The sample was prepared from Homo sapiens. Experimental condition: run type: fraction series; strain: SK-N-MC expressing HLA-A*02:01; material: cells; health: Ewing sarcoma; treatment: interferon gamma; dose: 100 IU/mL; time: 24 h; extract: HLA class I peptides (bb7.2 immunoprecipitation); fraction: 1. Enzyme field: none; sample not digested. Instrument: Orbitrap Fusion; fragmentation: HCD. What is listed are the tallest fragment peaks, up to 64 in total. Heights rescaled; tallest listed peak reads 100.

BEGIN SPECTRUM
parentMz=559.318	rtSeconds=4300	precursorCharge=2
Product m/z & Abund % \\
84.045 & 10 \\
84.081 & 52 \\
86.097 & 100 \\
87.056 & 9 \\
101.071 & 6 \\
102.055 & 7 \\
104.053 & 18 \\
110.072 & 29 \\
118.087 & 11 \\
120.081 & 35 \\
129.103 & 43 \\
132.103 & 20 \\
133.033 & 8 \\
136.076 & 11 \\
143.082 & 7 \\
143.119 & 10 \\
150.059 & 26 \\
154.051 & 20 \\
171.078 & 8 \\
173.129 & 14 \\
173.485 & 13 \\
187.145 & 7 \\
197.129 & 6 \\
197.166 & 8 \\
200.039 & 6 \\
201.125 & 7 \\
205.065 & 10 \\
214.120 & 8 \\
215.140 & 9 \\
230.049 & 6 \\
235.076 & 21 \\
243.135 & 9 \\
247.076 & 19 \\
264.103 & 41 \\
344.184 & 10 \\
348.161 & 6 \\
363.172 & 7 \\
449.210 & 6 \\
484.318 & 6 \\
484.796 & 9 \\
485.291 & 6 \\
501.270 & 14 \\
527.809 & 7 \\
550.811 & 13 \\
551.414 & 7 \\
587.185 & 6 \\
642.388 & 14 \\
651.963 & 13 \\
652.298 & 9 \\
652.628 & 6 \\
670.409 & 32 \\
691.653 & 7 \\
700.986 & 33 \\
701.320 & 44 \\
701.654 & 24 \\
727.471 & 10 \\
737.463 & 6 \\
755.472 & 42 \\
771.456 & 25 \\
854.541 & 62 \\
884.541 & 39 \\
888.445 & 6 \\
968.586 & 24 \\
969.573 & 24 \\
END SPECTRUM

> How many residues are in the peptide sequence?
Its length is 10 residues.

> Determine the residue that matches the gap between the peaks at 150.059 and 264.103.
Peak-to-peak difference 114.044; matches asparagine (N), residue mass 114.043.

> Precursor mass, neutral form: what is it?
First m/z − 1.00728, then × 2: 1116.621 Da.

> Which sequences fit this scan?
KLLETGLVNM
Probability correct: 0.99

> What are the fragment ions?
86.10: imm(L/I), 854.54: b8, 84.08: imm(K-NH3), 755.47: b7, 264.10: y2, 150.06: y1, 968.59: b9, 247.08: y2-NH3, 104.05: imm(M), 642.39: b6, 550.81: precursor-NH3²⁺, 84.05: imm(E-H2O), 344.18: internal LET, 484.80: b9²⁺, 87.06: imm(N), 102.06: imm(E), 363.17: y3, 484.32: b4, 737.46: b7-H2O

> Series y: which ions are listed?
y1, y2 and y3.

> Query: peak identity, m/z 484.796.
The signal at m/z 484.796 is annotated b9²⁺: the first 9 residues (KLLETGLVN), charge 2+.